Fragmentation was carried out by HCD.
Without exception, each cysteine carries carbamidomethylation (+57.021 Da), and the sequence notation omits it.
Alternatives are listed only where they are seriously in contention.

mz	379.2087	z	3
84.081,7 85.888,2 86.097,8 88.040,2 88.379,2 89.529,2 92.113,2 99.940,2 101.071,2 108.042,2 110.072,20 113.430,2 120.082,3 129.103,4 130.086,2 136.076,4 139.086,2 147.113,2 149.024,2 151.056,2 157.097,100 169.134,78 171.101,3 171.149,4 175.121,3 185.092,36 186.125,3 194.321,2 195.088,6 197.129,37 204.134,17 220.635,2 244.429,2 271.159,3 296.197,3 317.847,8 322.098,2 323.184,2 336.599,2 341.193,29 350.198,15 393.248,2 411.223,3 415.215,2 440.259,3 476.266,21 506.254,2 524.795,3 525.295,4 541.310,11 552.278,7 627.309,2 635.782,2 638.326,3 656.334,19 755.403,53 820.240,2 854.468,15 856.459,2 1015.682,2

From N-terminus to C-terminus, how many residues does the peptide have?
Its length is 11 residues.

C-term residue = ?
K, that is, lysine.

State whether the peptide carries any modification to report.
None.

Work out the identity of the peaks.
{"147.113": "y1 +K", "204.134": "y2 +G", "341.193": "y3 +H", "171.101": "y3 2+", "440.259": "y4 +V", "220.635": "y4 2+", "541.310": "y5 +T", "271.159": "y5 2+", "656.334": "y6 +D", "755.403": "y7 +V", "854.468": "y8 +V", "476.266": "y9 2+ +P", "317.847": "y9 3+", "524.795": "y10 2+ +P", "350.198": "y10 3+", "185.092": "b2 +SP", "129.103": "y1-H2O", "130.086": "y1-NH3", "186.125": "y2-H2O", "323.184": "y3-H2O", "638.326": "y6-H2O", "157.097": "a2", "169.134": "internal PV-CO", "195.088": "internal HG", "197.129": "internal PV", "296.197": "internal PVV", "393.248": "internal PPVV", "411.223": "internal PVVD", "84.081": "K-NH3 immonium", "88.040": "D immonium", "110.072": "H immonium"}

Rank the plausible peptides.
SPPVVDTVHGK (firm, 99%)